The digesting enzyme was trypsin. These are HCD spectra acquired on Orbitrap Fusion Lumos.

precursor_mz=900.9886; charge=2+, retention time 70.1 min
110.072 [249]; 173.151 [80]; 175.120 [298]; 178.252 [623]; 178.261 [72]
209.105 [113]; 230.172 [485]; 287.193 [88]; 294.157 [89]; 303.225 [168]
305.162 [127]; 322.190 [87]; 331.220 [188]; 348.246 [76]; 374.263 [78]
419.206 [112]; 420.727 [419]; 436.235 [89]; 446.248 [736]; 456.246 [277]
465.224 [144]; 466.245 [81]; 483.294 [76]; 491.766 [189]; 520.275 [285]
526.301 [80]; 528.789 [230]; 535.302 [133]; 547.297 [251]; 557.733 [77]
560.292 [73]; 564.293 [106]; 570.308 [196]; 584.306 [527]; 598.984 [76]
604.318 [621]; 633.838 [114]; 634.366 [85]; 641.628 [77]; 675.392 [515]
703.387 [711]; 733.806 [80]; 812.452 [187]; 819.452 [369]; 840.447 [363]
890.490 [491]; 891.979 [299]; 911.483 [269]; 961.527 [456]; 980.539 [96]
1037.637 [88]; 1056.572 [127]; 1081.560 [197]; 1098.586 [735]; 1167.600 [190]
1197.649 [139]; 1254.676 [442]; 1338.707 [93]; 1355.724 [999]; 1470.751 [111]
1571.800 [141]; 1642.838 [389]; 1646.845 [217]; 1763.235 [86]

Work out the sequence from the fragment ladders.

Precursor at m/z 900.9886 and 2+, hence neutral mass 1799.963 Da.

The y series is read from the C-terminus and starts from water plus a proton (19.018):
y1 175.120: +156.102 = R
y2 322.190: +147.070 = F
y3 436.235: +114.045 = N
y4 535.302: +99.067 = V
y5 634.366: +99.064 = V
y7 819.452: +185.086 = a gap that fits A + N, or G + Q (order open)
y8 890.490: +71.038 = A
y9 961.527: +71.037 = A
y10 1098.586: +137.059 = H
y11 1197.649: +99.063 = V
y12 1254.676: +57.027 = G
y13 1355.724: +101.048 = T
y14 1470.751: +115.027 = D
Going from the last y ion to the whole peptide (MH+): 330.22 = T with the terminal +229.16

b ions in order from the N-terminus, measured from a proton (1.007):
b1 331.220: +330.213 = T with the terminal +229.16
b2 446.248: +115.028 = D
b3 547.297: +101.049 = T
b4 604.318: +57.021 = G
b5 703.387: +99.069 = V
b6 840.447: +137.060 = H
b7 911.483: +71.036 = A
b(n) 1167.600: +256.117 = a mass that would fit Q + Q

These singly charged ions give only part of the sequence: [TMT6plex]-TDTGVHAA(185.086 Da)VVNFR.

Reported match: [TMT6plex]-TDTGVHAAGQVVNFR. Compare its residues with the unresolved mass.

185.086 = GQ (calculated 185.080)
Whole peptide: calculated 1799.948 Da, measured 1799.963.

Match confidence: 0.99
Fragment assignments: imm H = 110.07, y1 = 175.12, internal-HA = 209.11, whole tag = 230.17, internal-GVH = 294.16, a1 = 303.23, y2-17 = 305.16, y2 = 322.19, b1 = 331.22, y3-17 = 419.21, y3 = 436.24, b2 = 446.25, b7^2 = 456.25, b8^2 = 491.77, b9^2 = 520.28, y4 = 535.30, b3 = 547.30, b10^2 = 584.31, b4 = 604.32, b11^2 = 633.84, y5 = 634.37, a5 = 675.39, b5 = 703.39, a6 = 812.45, y7 = 819.45, b6 = 840.45, y8 = 890.49, prec-18^2 = 891.98, b7 = 911.48, y9 = 961.53, y10-17 = 1081.56, y10 = 1098.59, b10 = 1167.60, y11 = 1197.65, y12 = 1254.68, y13-17 = 1338.71, y13 = 1355.72, y14 = 1470.75